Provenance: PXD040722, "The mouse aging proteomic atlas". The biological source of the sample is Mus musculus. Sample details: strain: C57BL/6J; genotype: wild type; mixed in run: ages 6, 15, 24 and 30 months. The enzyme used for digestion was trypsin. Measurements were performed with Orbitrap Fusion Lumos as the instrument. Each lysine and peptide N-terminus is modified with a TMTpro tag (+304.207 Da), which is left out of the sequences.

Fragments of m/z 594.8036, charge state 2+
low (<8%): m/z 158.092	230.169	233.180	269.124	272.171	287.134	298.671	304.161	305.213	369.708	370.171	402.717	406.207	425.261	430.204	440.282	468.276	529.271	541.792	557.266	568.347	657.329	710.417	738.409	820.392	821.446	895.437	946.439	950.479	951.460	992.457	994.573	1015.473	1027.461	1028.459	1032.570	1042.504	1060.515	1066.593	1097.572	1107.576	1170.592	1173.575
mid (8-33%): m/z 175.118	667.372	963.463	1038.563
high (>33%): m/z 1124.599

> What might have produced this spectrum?
YQAAM(+15.99)ER
Chance of being right: 0.98

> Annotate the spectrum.
y1+ 175.118 | y2+ 304.161 | b1+ 468.276 | b3+ 667.372 | b4+ 738.409 | y1-NH3+ 158.092 | y2-NH3+ 287.134 | y5-CH4SO+ 529.271 | y6-CH4SO+ 657.329 | b5-CH4SO+ 821.446 | a1+ 440.282 | a4+ 710.417 | intact tag 305.213

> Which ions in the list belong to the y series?
y1 and y2.

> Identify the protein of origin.
Prostaglandin reductase-3 (Ptgr3, Q8BGC4), residues 312 to 318.